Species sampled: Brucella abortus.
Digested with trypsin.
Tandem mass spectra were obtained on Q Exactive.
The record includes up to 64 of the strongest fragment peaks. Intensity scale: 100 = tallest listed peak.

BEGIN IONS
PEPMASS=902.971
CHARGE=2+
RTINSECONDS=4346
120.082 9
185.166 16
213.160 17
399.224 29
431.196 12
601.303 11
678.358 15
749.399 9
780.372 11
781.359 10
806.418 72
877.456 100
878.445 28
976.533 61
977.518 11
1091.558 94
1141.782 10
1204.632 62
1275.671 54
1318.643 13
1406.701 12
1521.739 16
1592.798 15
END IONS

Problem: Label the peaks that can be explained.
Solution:
* 678.358 = y6+
* 749.399 = y7+ +A
* 806.418 = y8+ +G
* 877.456 = y9+ +A
* 976.533 = y10+ +V
* 1091.558 = y11+ +D
* 1204.632 = y12+ +L
* 1275.671 = y13+ +A
* 1406.701 = y14+ +M
* 1521.739 = y15+ +D
* 1592.798 = y16+ +A
* 213.160 = b2+ +VL
* 399.224 = b4+ +AD
* 601.303 = b6+ +MA
* 185.166 = a2+
* 431.196 = internal-LADM

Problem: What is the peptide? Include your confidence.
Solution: VLADMALDVAGATALSMR
Estimated confidence: confident, 99%

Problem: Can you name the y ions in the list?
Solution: y6, y7, y8, y9, y10, y11, y12, y13, y14, y15 and y16.